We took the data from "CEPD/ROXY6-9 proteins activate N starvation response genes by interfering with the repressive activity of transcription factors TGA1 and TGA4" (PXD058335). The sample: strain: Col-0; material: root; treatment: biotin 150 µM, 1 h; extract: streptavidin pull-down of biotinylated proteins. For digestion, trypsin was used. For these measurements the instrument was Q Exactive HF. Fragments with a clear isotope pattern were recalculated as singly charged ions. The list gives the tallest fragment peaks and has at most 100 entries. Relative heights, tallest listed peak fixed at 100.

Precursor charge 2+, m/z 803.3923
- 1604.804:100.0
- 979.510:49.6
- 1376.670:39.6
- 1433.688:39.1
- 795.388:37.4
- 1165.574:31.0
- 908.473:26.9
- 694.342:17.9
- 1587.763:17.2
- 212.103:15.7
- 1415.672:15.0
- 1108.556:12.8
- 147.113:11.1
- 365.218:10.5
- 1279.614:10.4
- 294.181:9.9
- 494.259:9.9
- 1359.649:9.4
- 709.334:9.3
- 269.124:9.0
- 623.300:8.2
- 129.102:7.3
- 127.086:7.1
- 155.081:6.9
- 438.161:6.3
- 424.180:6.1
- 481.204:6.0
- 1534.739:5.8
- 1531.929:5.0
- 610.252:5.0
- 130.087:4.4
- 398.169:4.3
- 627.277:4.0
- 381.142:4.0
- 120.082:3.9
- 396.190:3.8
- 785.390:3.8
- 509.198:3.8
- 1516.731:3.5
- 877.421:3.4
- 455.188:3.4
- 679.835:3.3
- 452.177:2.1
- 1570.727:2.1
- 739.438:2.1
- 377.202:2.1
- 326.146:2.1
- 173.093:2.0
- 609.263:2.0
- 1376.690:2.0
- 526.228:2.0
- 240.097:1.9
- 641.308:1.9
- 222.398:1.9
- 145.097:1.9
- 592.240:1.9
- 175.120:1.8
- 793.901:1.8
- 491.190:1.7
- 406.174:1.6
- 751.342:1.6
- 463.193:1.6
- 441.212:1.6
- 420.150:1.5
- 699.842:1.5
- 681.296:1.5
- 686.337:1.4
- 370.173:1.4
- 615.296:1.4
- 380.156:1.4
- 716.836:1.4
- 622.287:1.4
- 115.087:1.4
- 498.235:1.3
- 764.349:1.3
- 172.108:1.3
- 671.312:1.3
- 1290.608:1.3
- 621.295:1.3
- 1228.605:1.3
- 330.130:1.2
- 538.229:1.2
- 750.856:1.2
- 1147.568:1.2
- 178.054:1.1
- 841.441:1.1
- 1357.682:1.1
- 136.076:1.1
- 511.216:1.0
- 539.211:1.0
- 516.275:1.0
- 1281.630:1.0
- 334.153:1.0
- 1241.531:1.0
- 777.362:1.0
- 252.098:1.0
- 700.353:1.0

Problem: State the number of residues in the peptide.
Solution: Length: 16 residues.

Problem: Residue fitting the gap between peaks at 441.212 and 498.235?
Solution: Subtraction gives 57.023, which matches the residue mass of glycine (G) (57.021).

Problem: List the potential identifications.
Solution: ATGPNGEALTAEEAFK
Probability: 0.99
Lower-ranked matches: -

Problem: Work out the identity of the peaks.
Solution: 147.113 -> y_1 +K, 294.181 -> y_2 +F, 365.218 -> y_3 +A, 494.259 -> y_4 +E, 623.300 -> y_5 +E, 694.342 -> y_6 +A, 795.388 -> y_7 +T, 908.473 -> y_8 +L, 979.510 -> y_9 +A, 1108.556 -> y_10 +E, 1165.574 -> y_11 +G, 1279.614 -> y_12 +N, 1376.670 -> y_13 +P, 1433.688 -> y_14 +G, 1534.739 -> y_15 +T, 173.093 -> b_2 +AT, 441.212 -> b_5 +GPN, 498.235 -> b_6 +G, 627.277 -> b_7 +E, 129.102 -> y_1-H2O, 130.087 -> y_1-NH3, 1147.568 -> y_11-H2O, 1359.649 -> y_13-NH3, 679.835 -> y_13-H2O++, 1415.672 -> y_14-H2O, 1516.731 -> y_15-H2O, 155.081 -> b_2-H2O, 212.103 -> b_3-H2O, 424.180 -> b_5-NH3, 481.204 -> b_6-NH3, 609.263 -> b_7-H2O, 610.252 -> b_7-NH3, 145.097 -> a_2, 269.124 -> int. GPN, 326.146 -> int. GPNG, 330.130 -> int. AEE, 370.173 -> int. TGPN, 398.169 -> int. PNGE, 120.082 -> imm F

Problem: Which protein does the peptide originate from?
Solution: Phenylalanine ammonia-lyase 1 (PAL1, P35510), residues 233 to 248.

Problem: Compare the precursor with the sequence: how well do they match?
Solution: We calculate m/z 803.3914, so the error is +1.1 ppm.